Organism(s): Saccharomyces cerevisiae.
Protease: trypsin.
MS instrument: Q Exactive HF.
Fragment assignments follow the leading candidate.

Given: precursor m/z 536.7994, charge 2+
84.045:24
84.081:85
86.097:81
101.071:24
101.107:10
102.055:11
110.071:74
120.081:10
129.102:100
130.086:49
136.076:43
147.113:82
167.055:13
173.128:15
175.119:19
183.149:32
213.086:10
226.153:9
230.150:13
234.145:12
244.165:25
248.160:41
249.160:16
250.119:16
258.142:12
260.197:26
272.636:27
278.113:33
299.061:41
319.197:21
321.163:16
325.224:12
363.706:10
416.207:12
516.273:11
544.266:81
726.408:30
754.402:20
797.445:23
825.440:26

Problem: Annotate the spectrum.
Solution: 147.113 y1+, 248.160 y2+, 319.197 y3+, 416.207 b3+, 544.266 b4+, 272.636 b4++, 321.163 b5++, 754.402 b6+, 825.440 b7+, 129.102 y1-H2O+, 130.086 y1-NH3+, 230.150 y2-H2O+, 516.273 a4+, 726.408 a6+, 797.445 a7+, 84.045 imm(Q-NH3), 84.081 imm(K-NH3), 86.097 imm(L/I), 101.071 imm(Q), 101.107 imm(K)

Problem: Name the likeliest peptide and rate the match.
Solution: RQMQPIATK
Confidence: 99%

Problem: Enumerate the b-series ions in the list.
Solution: b3, b4, b5, b6 and b7.